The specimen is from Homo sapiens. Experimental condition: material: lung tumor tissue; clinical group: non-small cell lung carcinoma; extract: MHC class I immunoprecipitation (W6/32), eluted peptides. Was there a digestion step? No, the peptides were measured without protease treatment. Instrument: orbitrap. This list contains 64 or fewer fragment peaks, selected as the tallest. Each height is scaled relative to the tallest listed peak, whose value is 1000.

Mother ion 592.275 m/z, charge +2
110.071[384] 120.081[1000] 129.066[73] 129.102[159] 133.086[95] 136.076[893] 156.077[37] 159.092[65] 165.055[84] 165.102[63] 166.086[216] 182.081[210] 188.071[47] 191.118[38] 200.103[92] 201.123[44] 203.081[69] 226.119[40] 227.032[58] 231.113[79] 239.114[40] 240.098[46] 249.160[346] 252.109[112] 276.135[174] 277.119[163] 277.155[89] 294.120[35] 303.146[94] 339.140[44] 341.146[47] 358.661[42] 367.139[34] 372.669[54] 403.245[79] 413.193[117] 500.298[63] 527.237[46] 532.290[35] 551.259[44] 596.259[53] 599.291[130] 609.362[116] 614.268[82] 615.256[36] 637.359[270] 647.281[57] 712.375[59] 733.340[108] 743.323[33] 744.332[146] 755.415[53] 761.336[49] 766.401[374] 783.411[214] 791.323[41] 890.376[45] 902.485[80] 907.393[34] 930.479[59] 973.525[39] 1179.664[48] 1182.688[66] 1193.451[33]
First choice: YLYPDQTHF
Probability correct: 0.99
Other possibilities: n/a
PTMs: none
Elemental formula: C57H74N12O16
Explained intensity: 45%
Backbone bonds with an ion: 5 of 8
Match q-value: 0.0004
Source protein: Lysophosphatidylcholine acyltransferase 1 (LPCAT1, Q8NF37)
Species: Homo sapiens
Fragment assignments:
110.071,imm(H)
120.081,imm(F)
136.076,imm(Y)
166.086,y1
239.114,internal TH
249.160,a2
277.155,b2
303.146,y2
341.146,internal PDQ
372.669,y6^2
647.281,y5
744.332,y6
890.376,y7-NH3
907.393,y7
Further peaks fit a co-eluting peptide: AQRQDIAFAY, 2+, precursor 591.80. Ions: y1 182.081, b2 200.103, b5 599.291, b6 712.375, b7 783.411, b8 930.479